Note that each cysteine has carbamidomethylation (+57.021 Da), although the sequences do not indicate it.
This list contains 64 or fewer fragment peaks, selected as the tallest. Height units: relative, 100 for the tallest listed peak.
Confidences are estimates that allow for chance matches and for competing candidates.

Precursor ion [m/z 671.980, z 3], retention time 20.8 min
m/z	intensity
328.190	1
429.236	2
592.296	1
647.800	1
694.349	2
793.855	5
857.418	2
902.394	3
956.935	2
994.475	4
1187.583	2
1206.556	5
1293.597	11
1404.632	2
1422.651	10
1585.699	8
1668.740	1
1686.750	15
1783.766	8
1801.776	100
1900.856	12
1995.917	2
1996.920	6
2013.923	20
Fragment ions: 694.349: y5, 857.418: y6, 994.475: y7, 1206.556: y9, 1293.597: y10, 1422.651: y11, 1585.699: y12, 1686.750: y13, 1801.776: y14, 1900.856: y15, 328.190: b3, 429.236: b4, 592.296: b5, 1404.632: y11-H2O, 1668.740: y13-H2O, 1783.766: y14-H2O, 2013.923: p
Best match: LVDTYESPDHYFEKDR
Confidence in the match: 0.99
Other possibilities: none found
PTMs: none | Calculated monoisotopic mass: 2012.9116 Da | Specificity: one end was not made by the enzyme

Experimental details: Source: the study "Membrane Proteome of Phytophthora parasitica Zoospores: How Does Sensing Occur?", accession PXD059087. The biological source of the sample is Phytophthora nicotianae. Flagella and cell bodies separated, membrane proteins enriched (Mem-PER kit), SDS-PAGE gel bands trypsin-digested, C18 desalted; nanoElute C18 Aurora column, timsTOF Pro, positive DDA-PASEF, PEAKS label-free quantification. Protease: trypsin. MS/MS acquired on timsTOF Pro.